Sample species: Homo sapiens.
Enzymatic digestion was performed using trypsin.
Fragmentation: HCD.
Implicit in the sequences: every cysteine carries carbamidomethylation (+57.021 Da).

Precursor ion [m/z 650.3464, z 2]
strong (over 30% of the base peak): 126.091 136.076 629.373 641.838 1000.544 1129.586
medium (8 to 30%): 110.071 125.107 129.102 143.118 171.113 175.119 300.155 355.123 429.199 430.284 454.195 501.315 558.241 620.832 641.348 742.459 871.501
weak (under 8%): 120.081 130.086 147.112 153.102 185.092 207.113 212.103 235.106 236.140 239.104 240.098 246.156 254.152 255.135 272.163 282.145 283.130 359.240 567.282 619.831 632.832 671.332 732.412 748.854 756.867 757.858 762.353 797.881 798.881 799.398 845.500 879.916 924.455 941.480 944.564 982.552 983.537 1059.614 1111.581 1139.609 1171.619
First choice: (+42.01)-KEEELQAALAR, probability 99%
PTMs: acetylation on the N-terminus; Elemental formula: C55H94N16O20; Precursor mass error: -3.7 ppm; Bonds covered: 9 of 10; Stretches of unproven order: none
Peak assignments: 175.119 y1, 246.156 y2, 359.240 y3, 501.315 y5, 629.373 y6, 742.459 y7, 871.501 y8, 1000.544 y9, 1129.586 y10, 171.113 b1, 300.155 b2, 429.199 b3, 558.241 b4, 671.332 b5, 1111.581 y10-H2O, 282.145 b2-H2O, 283.130 b2-NH3, 143.118 a1, 272.163 a2, 641.348 precursor-H2O 2+, 641.838 precursor-NH3 2+